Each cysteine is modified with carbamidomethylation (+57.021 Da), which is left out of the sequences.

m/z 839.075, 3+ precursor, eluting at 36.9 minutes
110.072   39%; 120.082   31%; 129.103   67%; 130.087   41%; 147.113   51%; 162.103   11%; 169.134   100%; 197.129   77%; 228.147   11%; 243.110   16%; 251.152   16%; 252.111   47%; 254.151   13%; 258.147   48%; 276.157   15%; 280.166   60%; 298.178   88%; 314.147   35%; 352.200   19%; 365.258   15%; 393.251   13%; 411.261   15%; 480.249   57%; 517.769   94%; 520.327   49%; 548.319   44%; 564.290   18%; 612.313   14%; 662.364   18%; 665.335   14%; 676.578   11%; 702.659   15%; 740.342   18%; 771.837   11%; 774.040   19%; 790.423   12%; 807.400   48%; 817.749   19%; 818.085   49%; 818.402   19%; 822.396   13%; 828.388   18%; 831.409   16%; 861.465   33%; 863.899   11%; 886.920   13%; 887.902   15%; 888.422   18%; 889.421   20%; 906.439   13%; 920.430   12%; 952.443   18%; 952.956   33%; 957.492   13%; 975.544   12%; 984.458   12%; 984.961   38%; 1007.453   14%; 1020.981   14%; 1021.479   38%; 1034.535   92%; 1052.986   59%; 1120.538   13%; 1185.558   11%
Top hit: PVTLHNQALM(+15.99)NMDARPTEGFEK [uncertain, 55%]; else PVTLHNQALMNM(+15.99)DARPTEGFEK [uncertain, 40%]
The site of the modification is ambiguous.
Peak assignments, assuming the first:
110.072   39% (imm(H)); 120.082   31% (imm(F)); 129.103   67% (y1-H2O); 130.087   41% (y1-NH3); 147.113   51% (y1); 162.103   11% (none); 169.134   100% (a2); 197.129   77% (b2); 228.147   11% (int AR); 243.110   16% (int NQ); 251.152   16% (int LH); 252.111   47% (int HN); 254.151   13% (none); 258.147   48% (y2-H2O); 276.157   15% (y2); 280.166   60% (b3-H2O); 298.178   88% (b3); 314.147   35% (int NQA); 352.200   19% (int TLH); 365.258   15% (none); 393.251   13% (b4-H2O); 411.261   15% (b4); 480.249   57% (y4); 517.769   94% (y9²⁺); 520.327   49% (a5); 548.319   44% (b5); 564.290   18% (none); 612.313   14% (none); 662.364   18% (b6); 665.335   14% (none); 676.578   11% (none); 702.659   15% (none); 740.342   18% (none); 771.837   11% (none); 774.040   19% (none); 790.423   12% (b7); 807.400   48% (y7); 817.749   19% (precursor-CH4SO³⁺); 818.085   49% (precursor-CH4SO³⁺ M+1); 818.402   19% (none); 822.396   13% (none); 828.388   18% (none); 831.409   16% (none); 861.465   33% (b8); 863.899   11% (none); 886.920   13% (none); 887.902   15% (none); 888.422   18% (none); 889.421   20% (none); 906.439   13% (none); 920.430   12% (none); 952.443   18% (none); 952.956   33% (none); 957.492   13% (none); 975.544   12% (none); 984.458   12% (y17²⁺); 984.961   38% (none); 1007.453   14% (none); 1020.981   14% (y18-CH4SO²⁺); 1021.479   38% (none); 1034.535   92% (y9); 1052.986   59% (y18²⁺); 1120.538   13% (b20²⁺); 1185.558   11% (none)

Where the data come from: The specimen is from Homo sapiens. Peptide fragmentation: HCD.